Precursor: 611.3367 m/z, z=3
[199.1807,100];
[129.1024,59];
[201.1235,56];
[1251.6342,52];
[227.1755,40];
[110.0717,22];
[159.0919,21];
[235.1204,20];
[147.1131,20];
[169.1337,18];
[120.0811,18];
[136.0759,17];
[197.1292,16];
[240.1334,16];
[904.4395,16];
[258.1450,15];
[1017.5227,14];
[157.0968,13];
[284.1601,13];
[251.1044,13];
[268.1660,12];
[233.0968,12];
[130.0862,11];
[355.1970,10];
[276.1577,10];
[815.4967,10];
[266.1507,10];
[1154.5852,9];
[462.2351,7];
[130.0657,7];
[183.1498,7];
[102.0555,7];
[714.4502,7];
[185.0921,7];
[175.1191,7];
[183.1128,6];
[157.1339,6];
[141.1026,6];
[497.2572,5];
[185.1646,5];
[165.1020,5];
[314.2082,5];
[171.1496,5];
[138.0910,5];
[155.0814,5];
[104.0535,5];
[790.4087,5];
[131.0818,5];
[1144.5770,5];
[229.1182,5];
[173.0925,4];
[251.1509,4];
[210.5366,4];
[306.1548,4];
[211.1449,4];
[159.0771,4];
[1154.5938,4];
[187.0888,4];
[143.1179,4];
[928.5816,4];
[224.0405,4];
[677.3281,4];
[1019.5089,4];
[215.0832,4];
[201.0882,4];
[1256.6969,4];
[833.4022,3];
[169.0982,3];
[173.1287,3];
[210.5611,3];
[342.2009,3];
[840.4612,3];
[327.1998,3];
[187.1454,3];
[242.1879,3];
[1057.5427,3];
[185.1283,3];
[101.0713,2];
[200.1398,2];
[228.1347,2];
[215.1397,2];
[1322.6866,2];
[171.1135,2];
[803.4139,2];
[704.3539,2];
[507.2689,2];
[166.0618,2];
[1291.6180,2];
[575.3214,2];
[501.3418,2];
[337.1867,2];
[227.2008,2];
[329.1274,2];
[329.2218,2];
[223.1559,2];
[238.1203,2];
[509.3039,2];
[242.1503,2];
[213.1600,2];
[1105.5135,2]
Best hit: LLSPVAPHLAEELWEK
Conf.: very strong, 99%
Modified residues: none; Molecular formula: C86H134N20O24; Calculated monoisotopic mass: 1830.9880 Da; Source protein: Leucine--tRNA ligase (leuS, P36430); Species: Bacillus subtilis; Observed mass: 1830.988 Da
Fragment assignments: {"102.06": "immonium E", "110.07": "immonium H", "129.10": "y1-H2O", "130.07": "y2-NH3 2+", "130.09": "y1-NH3", "147.11": "y1", "159.09": "immonium W", "199.18": "a2", "227.18": "b2", "258.15": "y2-H2O", "266.15": "int SPV-H2O", "268.17": "int PVA", "276.16": "y2", "284.16": "int SPV", "306.15": "int APH", "314.21": "b3", "355.20": "int SPVA", "462.24": "y3", "575.32": "y4", "677.33": "int PHLAEE", "704.35": "y5", "803.41": "y14 2+", "833.40": "y6", "904.44": "y7", "1017.52": "y8", "1154.59": "y9", "1251.63": "y10", "1322.69": "y11"}

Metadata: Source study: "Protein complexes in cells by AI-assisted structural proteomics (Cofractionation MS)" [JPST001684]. Species: Bacillus subtilis subsp. subtilis str. 168. Enzymatic digestion was performed using trypsin. Run on Q Exactive.